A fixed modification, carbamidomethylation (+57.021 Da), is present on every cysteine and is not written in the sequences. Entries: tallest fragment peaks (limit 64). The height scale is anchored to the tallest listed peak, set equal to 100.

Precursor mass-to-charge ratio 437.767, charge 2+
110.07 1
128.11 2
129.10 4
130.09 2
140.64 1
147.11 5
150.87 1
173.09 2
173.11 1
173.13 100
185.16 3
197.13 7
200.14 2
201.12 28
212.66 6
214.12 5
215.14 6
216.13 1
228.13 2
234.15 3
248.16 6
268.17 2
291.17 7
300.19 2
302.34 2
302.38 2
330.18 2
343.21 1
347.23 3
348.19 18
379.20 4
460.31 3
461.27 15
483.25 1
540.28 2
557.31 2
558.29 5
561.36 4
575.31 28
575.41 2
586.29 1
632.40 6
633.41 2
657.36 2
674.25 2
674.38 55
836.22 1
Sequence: ELATLVTK (confidence 90%)
Modified residues: none
Molecular formula: C39H71N9O13
Theoretical neutral mass: 873.5171 Da
Share of listed intensity explained: 10%
Bonds covered: 6 of 7
Protein: Probable electron transfer flavoprotein-ubiquinone oxidoreductase, mitochondrial (CIR2, Q08822)
Location: 137-144
Order not shown by the fragments: E1-L2
What each peak is: y(1) 147.11 | y(2) 248.16 | y(3) 347.23 | y(4) 460.31 | y(5) 561.36 | y(6) 632.40 | y(1)-H2O 129.10 | y(1)-NH3 130.09 | a(2) 215.14

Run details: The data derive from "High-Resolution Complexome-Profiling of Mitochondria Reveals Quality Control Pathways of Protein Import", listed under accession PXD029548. This sample is of Saccharomyces cerevisiae origin. Sample conditions: material: isolated mitochondria; extract: digitonin-solubilised protein complexes, blue native gel slice; fraction: gel slice 113. The digestion used trypsin. These spectra were measured on Orbitrap Exploris 480.